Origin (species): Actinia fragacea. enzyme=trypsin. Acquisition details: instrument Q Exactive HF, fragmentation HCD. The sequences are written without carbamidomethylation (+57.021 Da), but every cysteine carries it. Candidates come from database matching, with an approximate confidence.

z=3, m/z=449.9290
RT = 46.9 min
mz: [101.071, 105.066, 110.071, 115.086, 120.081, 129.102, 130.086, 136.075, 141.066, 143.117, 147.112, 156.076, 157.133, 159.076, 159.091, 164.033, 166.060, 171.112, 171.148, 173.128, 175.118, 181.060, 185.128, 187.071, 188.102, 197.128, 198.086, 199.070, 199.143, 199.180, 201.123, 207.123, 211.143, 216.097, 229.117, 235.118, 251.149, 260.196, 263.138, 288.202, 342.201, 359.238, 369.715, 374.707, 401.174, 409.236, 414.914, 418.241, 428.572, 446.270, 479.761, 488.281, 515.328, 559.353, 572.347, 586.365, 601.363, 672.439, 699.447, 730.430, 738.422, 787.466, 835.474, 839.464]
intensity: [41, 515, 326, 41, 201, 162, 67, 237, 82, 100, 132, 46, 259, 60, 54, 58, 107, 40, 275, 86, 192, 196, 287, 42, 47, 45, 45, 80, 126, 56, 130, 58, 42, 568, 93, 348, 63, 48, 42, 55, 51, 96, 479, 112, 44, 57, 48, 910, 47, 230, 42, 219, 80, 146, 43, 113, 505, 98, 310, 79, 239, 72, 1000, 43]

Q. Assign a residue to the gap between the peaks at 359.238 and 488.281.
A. The gap is 129.043, which matches glutamate (E), residue mass 129.043.

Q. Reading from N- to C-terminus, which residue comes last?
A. Arginine (R).

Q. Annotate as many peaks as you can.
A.
y1 +R 175.118
y2 +L 288.202
y3 +A 359.238
y4 +E 488.281
y5 +L 601.363
y6 +H 738.422
y6^2 369.715
y7 +P 835.474
y7^2 418.241
b2 +SQ 216.097
y7-H2O^2 409.236
b2-H2O 198.086
b2-NH3 199.070
a2 188.102
internal-LA-CO 157.133
internal-LA 185.128
internal-PH-CO 207.123
internal-IP 211.143
internal-PH 235.118
internal-HL 251.149
immonium Q 101.071
immonium H 110.071

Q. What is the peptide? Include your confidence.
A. SQLAIPHLEALR
Assignment confidence: near certain

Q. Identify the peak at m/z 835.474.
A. The peak at m/z 835.474 is y7: the last 7 residues (PHLEALR), charge 1+.